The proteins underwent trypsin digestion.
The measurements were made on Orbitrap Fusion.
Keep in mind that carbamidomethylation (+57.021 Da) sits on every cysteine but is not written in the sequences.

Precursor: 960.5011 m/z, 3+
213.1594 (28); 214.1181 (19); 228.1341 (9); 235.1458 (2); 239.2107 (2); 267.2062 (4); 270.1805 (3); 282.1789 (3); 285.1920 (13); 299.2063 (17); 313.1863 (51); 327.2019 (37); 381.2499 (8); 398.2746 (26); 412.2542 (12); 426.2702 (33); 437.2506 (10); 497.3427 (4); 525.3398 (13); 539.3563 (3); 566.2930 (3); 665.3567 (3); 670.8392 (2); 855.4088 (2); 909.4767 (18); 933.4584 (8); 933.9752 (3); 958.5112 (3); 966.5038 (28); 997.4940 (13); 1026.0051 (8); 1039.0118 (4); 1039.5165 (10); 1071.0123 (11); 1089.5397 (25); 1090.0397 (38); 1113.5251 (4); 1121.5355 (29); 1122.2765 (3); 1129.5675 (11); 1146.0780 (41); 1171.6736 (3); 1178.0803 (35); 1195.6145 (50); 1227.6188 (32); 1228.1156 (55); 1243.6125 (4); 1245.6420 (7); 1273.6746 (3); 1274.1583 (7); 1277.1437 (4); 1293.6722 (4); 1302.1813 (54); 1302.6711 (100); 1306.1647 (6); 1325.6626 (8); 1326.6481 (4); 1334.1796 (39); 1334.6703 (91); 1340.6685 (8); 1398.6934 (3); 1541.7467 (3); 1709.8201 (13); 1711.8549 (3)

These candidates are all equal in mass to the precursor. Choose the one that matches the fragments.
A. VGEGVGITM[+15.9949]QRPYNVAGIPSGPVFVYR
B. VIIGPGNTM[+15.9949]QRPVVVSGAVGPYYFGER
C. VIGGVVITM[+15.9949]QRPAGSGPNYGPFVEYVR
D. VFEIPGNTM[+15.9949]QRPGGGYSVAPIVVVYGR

Answer: C, VIGGVVITM[+15.9949]QRPAGSGPNYGPFVEYVR. Matched fragment ions of the b and y series: 1 for A, 2 for B, 25 for C and 0 for D.

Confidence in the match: 99%
Labelled peaks: {"y25++ isotope": 1334.6703, "y22++ isotope": 1228.1156, "internal GGVV": 313.1863, "y22-CH4SO++": 1195.6145, "y21-CH4SO++": 1146.0780, "y25++": 1334.1796, "y20-CH4SO++ isotope": 1090.0397, "b4+": 327.2019, "y21++": 1178.0803, "b5+": 426.2702, "y22++": 1227.6188, "y20++": 1121.5355, "y8+": 966.5038, "b2+": 213.1594, "a5+": 398.2746, "y20-CH4SO++": 1089.5397, "internal GGV": 214.1181, "y7+": 909.4767, "a4+": 299.2063, "y16+": 1709.8201, "y18++": 997.4940, "b6+": 525.3398, "y19++": 1071.0123, "y9+": 1129.5675, "y3+": 437.2506, "internal IGG": 228.1341, "y11+": 1340.6685, "y25-NH3++": 1325.6626, "y17++": 933.4584, "y10+": 1243.6125, "y19-CH4SO++": 1039.0118, "a6+": 497.3427, "y23++": 1277.1437, "y4+": 566.2930, "b3+": 270.1805, "y5+": 665.3567, "y14+": 1541.7467, "y16++": 855.4088, "y11++": 670.8392}